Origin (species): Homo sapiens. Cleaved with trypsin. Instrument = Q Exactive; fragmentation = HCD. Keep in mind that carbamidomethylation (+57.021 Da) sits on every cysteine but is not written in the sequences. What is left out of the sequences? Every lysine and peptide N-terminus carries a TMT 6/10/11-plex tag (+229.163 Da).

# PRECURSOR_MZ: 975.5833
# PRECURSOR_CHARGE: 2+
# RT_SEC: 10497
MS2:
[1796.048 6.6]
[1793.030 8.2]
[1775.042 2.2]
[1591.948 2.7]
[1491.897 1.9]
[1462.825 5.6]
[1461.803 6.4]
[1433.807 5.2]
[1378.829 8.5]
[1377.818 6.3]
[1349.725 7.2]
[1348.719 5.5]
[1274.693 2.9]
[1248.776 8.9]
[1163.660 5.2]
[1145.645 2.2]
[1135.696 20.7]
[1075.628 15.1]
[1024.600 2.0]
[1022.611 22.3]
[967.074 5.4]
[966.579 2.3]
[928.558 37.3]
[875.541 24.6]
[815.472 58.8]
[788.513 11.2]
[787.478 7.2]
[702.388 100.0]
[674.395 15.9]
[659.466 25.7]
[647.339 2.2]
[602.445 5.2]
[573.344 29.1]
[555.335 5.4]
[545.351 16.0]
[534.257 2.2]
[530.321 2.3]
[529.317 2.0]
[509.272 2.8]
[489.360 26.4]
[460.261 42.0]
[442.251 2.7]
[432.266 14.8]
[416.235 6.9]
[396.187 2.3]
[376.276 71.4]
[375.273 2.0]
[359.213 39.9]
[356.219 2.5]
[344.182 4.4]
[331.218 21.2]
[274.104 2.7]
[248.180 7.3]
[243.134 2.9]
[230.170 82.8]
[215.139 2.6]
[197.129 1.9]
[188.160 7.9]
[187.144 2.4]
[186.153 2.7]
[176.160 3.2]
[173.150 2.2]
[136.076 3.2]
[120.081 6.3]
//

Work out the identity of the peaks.
m/z 702.388: b4
m/z 230.170: intact tag
m/z 376.276: y1
m/z 815.472: b5
m/z 460.261: b2
m/z 359.213: b1
m/z 928.558: b6
m/z 573.344: b3
m/z 489.360: y2
m/z 659.466: y4
m/z 875.541: y6
m/z 1022.611: y7
m/z 331.218: a1
m/z 1135.696: y8
m/z 545.351: a3
m/z 674.395: a4
m/z 1075.628: b7
m/z 432.266: a2
m/z 788.513: y5
m/z 1248.776: y9
m/z 1378.829: y10 iso1
m/z 787.478: y12-18^2+
m/z 1349.725: b10 iso1
m/z 1461.803: b11
m/z 120.081: Imm-F
m/z 1377.818: y10
m/z 1348.719: b10
m/z 555.335: b3-18
m/z 967.074: precursor-17^2+
m/z 602.445: y3
m/z 1433.807: a11
m/z 344.182: int. TIE
m/z 243.134: int. IE
m/z 1591.948: y12
m/z 274.104: int. SEG
m/z 442.251: b2-18
m/z 215.139: int. TI
m/z 356.219: int. IEI
m/z 187.144: int. TI-28
m/z 966.579: precursor-18^2+
m/z 197.129: int. TI-18

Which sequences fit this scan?
  ETIEILFSEGLIK, probability 0.99